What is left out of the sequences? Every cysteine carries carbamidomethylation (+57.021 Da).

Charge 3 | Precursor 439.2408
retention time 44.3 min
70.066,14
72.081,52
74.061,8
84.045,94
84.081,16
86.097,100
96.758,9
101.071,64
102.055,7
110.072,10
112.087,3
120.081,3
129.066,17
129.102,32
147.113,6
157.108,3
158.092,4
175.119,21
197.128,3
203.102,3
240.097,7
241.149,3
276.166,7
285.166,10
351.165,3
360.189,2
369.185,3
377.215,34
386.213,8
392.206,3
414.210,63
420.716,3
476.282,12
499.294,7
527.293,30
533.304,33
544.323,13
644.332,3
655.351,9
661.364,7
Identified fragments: 175.119 = y1 +R, 276.166 = y2 +T, 377.215 = y3 +T, 476.282 = y4 +V, 533.304 = y5 +G, 661.364 = y6 +Q, 285.166 = b2 +RQ, 414.210 = b3 +E, 527.293 = b4 +L, 655.351 = b5 +Q, 392.206 = b6 2+ +Q, 420.716 = b7 2+ +G, 157.108 = y1-H2O, 158.092 = y1-NH3, 360.189 = y3-NH3, 644.332 = y6-NH3, 386.213 = a3, 499.294 = a4, 203.102 = internal TT, 72.081 = imm V, 74.061 = imm T, 84.045 = imm E-H2O, 86.097 = imm L/I, 101.071 = imm Q, 102.055 = imm E, 112.087 = imm R-NH3
Candidate peptides:
* RQELQQGVTTR [0.99]
Formula: C53H94N20O19 | Error: +0.1 ppm | Matched intensity: 81% | Bonds covered: 9 of 10 | Observed mass: 1314.701 Da | Stretches of unproven order: R1-Q2

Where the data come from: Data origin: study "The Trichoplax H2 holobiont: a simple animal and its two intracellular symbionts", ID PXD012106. Species: Trichoplax sp. H2. Protein cleavage by trypsin. Mass spectrometer Q Exactive, fragmentation HCD.